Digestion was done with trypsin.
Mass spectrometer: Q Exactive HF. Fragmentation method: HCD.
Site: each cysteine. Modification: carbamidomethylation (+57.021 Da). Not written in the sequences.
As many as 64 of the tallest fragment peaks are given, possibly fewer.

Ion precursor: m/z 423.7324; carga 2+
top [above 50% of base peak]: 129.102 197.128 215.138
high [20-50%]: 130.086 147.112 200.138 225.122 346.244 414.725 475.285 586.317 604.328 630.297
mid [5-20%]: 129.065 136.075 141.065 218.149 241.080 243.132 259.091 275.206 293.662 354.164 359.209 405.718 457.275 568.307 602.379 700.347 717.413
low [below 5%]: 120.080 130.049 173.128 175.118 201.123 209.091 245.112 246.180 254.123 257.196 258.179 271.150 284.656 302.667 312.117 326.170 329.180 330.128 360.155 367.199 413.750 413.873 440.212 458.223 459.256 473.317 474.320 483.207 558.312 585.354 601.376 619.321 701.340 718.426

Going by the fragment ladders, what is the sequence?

The 2+ precursor at m/z 423.7324 corresponds to a neutral mass of 845.450 Da.

y series (read from the C-terminus; start 19.018, water plus a proton):
y1 147.112: +128.094 = K
y2 275.206: +128.094 = K
y3 346.244: +71.038 = A
y4 475.285: +129.041 = E
y5 604.328: +129.043 = E
y6 717.413: +113.085 = L/I
Last y ion to MH+: 129.04 = E

b series (read from the N-terminus; start 1.007, a proton):
b2 243.132: +242.125 = perhaps E + L/I, or K + N (order unknown)
b(n) 700.347: +457.215 = unidentified residues
Going from the last b ion to the whole peptide (MH+ minus water): 128.10 = K

The spectrum is assigned to ELEEAKK, calculated mass 845.449 Da. The ladders do not distinguish L from I.

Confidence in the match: 99%
Explained peaks:
ion	m/z
y(1)-H2O	129.10
y(1)-NH3	130.09
y(1)	147.11
int(AK)	200.14
a(2)	215.14
b(2)-H2O	225.12
int(EE-H2O)	241.08
b(2)	243.13
y(2)-H2O	257.20
y(2)-NH3	258.18
int(EE)	259.09
y(2)	275.21
y(5)-H2O++	293.66
y(5)++	302.67
int(EEA-H2O)	312.12
int(EAK)	329.18
int(EEA)	330.13
y(3)	346.24
b(3)-H2O	354.16
y(6)++	359.21
parent-H2O++	414.73
y(4)-H2O	457.28
int(EEAK)	458.22
y(4)	475.29
b(4)-H2O	483.21
y(5)-H2O	586.32
y(5)	604.33
b(6)	700.35
y(6)	717.41